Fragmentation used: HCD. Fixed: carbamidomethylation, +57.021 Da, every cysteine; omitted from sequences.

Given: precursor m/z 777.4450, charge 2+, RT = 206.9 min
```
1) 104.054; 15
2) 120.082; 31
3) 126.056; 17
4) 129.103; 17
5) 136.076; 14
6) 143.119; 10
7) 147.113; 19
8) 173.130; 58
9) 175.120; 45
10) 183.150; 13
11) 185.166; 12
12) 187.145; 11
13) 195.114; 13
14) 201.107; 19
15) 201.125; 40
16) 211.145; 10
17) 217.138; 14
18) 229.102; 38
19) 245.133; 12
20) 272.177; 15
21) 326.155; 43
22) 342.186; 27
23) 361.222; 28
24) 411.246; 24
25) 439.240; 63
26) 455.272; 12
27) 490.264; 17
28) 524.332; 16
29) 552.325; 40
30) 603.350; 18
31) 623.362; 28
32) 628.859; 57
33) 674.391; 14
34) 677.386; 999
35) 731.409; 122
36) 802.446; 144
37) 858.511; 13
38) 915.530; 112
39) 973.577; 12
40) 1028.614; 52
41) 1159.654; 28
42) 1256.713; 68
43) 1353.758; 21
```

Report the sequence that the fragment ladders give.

The neutral mass of the precursor (m/z 777.4450, 2+) is 1552.875 Da.

Beginning at water plus a proton (19.018), read the y ions from the C-terminus:
y1 175.120: +156.102 = R
y3 361.222: +186.102 = possibly S + V (order not shown)
y4 490.264: +129.042 = E
y5 603.350: +113.086 = L/I
y6 674.391: +71.041 = A
y7 731.409: +57.018 = G
y8 802.446: +71.037 = A
y9 915.530: +113.084 = L/I
y10 1028.614: +113.084 = L/I
y11 1159.654: +131.040 = M
y12 1256.713: +97.059 = P
y13 1353.758: +97.045 = P
Going from the last y ion to the whole peptide (MH+): 200.12 = possibly L/I + S, or T + V (order not shown)

What the steps support is [200.12 Da]PPMLLAGALE[186.102 Da]R; they leave the rest open. Each L may be isoleucine.

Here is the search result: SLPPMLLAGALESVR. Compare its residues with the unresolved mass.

The gap of 200.12 is SL, calculated 200.116.
The gap of 186.102 is SV, calculated 186.100.
The whole peptide comes to 1552.865 Da, against 1552.875 measured.

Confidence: secure
Peaks accounted for:
m/z 104.054: imm(M)
m/z 173.130: a2
m/z 175.120: y1
m/z 183.150: internal LP-CO
m/z 195.114: internal PP
m/z 201.107: internal PM-CO
m/z 201.125: b2
m/z 211.145: internal LP
m/z 217.138: internal ML-CO
m/z 229.102: internal PM
m/z 245.133: internal ML
m/z 326.155: internal PPM
m/z 342.186: internal PML
m/z 361.222: y3
m/z 439.240: internal LPPM
m/z 455.272: internal PMLL
m/z 490.264: y4
m/z 552.325: internal PPMLL
m/z 603.350: y5
m/z 623.362: internal PPMLLA
m/z 628.859: y12^2+
m/z 674.391: y6
m/z 677.386: y13^2+
m/z 731.409: y7
m/z 802.446: y8
m/z 915.530: y9
m/z 1028.614: y10
m/z 1159.654: y11
m/z 1256.713: y12
m/z 1353.758: y13